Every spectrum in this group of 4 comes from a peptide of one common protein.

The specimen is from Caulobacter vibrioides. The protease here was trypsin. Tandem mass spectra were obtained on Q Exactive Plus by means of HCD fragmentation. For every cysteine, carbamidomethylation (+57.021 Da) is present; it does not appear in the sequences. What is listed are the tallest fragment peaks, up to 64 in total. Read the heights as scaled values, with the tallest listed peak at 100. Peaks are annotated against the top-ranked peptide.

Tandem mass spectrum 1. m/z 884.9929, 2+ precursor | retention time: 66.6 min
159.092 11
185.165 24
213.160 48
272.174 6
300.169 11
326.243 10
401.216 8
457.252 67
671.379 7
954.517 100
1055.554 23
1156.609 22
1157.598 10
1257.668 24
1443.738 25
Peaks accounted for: immonium W = 159.092, a2 = 185.165, b2 = 213.160, IW-CO internal = 272.174, IW internal = 300.169, b3 = 326.243, IWT internal = 401.216, y4 = 457.252, y6 = 671.379, y8 = 954.517, y9 = 1055.554, y10 = 1156.609, y11 = 1257.668, y12 = 1443.738
ID: LVIWTTTPWTIPANR
ID confidence: almost certain
Close rivals: nothing close

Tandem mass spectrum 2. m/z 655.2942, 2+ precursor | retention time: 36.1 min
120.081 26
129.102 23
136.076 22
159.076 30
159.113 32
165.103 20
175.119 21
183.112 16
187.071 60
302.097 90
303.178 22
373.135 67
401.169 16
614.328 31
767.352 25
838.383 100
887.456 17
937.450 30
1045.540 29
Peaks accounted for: immonium Y = 136.076, a2 = 159.076, y1 = 175.119, b2 = 187.071, b3 = 302.097, y3 = 303.178, b4 = 373.135, y6 = 767.352, y7 = 838.383, y8 = 937.450
ID: DADAVAYWDAGR
ID confidence: almost certain
Close rivals: nothing close

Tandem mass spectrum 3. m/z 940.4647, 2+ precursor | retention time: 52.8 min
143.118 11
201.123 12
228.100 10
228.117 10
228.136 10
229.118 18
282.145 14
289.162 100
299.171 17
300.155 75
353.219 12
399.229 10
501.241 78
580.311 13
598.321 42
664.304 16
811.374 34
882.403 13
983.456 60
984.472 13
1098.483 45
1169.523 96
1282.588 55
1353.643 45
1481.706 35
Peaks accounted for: a2 = 201.123, VQ internal = 228.136, b2 = 229.118, b3-H2O = 282.145, y3 = 289.162, AVQ internal = 299.171, b3 = 300.155, y5 = 501.241, b6-H2O = 580.311, b6 = 598.321, y6 = 664.304, y7 = 811.374, y8 = 882.403, y9 = 983.456, y10 = 1098.483, y11 = 1169.523, y13 = 1353.643, y14 = 1481.706
ID: EVAVQAIADTAFYPDGGR
ID confidence: almost certain
Close rivals: nothing close

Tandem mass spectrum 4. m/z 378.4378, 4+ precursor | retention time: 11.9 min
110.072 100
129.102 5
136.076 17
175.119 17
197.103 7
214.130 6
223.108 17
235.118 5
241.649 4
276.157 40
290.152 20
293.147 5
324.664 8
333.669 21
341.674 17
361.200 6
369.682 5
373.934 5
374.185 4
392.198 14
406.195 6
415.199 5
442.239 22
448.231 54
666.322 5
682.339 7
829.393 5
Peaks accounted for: immonium H = 110.072, immonium Y = 136.076, y1 = 175.119, b2-NH3 = 197.103, b2 = 214.130, PH internal = 235.118, b5²⁺ = 290.152, y4²⁺ = 293.147, b6-H2O²⁺ = 324.664, b6²⁺ = 333.669, y5²⁺ = 341.674, y2 = 361.200, prec-H2O⁴⁺ = 373.934, prec-NH3⁴⁺ = 374.185, b7-H2O²⁺ = 406.195, b7²⁺ = 415.199, b4 = 442.239, y3 = 448.231, b6 = 666.322, y5 = 682.339, b7 = 829.393
ID: GRVEHSYPHSWR
ID confidence: almost certain
Close rivals: nothing close

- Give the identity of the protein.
  Isoleucine--tRNA ligase (ileS, Q9AAA5).

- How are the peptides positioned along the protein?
  LVIWTTTPWTIPANR (243-257), GRVEHSYPHSWR (431-442), EVAVQAIADTAFYPDGGR (473-490), DADAVAYWDAGR (957-968).

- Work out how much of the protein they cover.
  A total of 57 of 969 residues (6%).